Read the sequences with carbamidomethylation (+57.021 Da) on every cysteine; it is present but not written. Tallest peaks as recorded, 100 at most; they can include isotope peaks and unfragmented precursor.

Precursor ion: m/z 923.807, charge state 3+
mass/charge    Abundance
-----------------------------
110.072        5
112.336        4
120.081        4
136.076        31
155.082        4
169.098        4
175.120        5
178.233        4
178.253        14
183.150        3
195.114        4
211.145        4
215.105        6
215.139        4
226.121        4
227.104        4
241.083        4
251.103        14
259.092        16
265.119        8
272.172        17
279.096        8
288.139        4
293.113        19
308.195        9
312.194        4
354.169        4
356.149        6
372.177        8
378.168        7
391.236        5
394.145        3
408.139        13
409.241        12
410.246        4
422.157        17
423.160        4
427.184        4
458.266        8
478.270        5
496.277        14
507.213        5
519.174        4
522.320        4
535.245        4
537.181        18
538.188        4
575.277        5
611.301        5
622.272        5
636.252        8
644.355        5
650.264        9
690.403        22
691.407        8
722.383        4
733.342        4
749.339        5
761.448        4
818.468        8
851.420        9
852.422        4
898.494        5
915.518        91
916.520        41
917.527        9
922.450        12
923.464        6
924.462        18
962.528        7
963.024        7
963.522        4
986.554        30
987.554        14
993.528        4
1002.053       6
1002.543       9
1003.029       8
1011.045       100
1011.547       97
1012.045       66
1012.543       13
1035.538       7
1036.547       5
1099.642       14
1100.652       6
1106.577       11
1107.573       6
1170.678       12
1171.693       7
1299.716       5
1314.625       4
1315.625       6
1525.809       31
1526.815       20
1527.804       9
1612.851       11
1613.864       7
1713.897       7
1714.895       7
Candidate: VDYEELPPLTSPEEALAPGAPALHPR
Confidence in the match: near certain
Modifications: none | Elemental formula: C125H193N31O40 | Stretches of unproven order: V1-D2, P8-L9, P12-E13, P21-A22, L23-H24
Peak assignments: 1011.045 [y20²⁺] | 1011.547 [y20²⁺ M+1] | 915.518 [y9] | 1012.045 [y20²⁺ M+2] | 916.520 [y9 M+1] | 136.076 [immonium Y] | 1525.809 [y15] | 986.554 [y10] | 690.403 [y6] | 1526.815 [y15 M+1] | 293.113 [YE internal] | 537.181 [DYEE internal] | 422.157 [YEE internal] | 272.172 [y2] | 259.092 [EE internal] | 496.277 [PPLTS internal] | 987.554 [y10 M+1] | 251.103 [DY-CO internal] | 1099.642 [y11] | 1012.543 [y20²⁺ M+3] | 408.139 [DYE internal] | 1170.678 [y12] | 1612.851 [y16] | 917.527 [y9 M+2] | 1002.543 [y20-NH3²⁺] | 636.252 [b5] | 691.407 [y6 M+1] | 279.096 [DY internal] | 372.177 [EEL internal] | 265.119 [YE-CO internal] | 818.468 [y8] | 458.266 [y9²⁺] | 1613.864 [y16 M+1] | 962.528 [y19²⁺] | 1714.895 [y17 M+1] | 378.168 [b3] | 963.024 [y19²⁺ M+1] | 1713.897 [y17] | 215.105 [b2] | 356.149 [PEE internal] | 1100.652 [y11 M+1] | 1002.053 [y20-H2O²⁺] | 175.120 [y1] | 507.213 [b4] | 898.494 [y9-NH3] | 1299.716 [y13] | 110.072 [immonium H] | 749.339 [b6] | 215.139 [LT internal] | 226.121 [APG internal] | 211.145 [LP internal] | 963.522 [y19²⁺ M+2] | 354.169 [EEL-H2O internal] | 427.184 [PEEA internal] | 169.098 [AP internal] | 423.160 [YEE internal M+1] | 761.448 [y7] | 155.082 [PG internal] | 312.194 [PLT internal] | 195.114 [PP internal] | 535.245 [YEEL internal] | 241.083 [EE-H2O internal] | 538.188 [DYEE internal M+1] | 227.104 [PE internal] | 522.320 [y4] | 183.150 [LP-CO internal]

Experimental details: The specimen is from Moorella thermoacetica ATCC 39073. Recorded for this sample: strain: ATCC 39073. Enzyme: trypsin. Fragmentation: HCD; instrument: Orbitrap Fusion Lumos.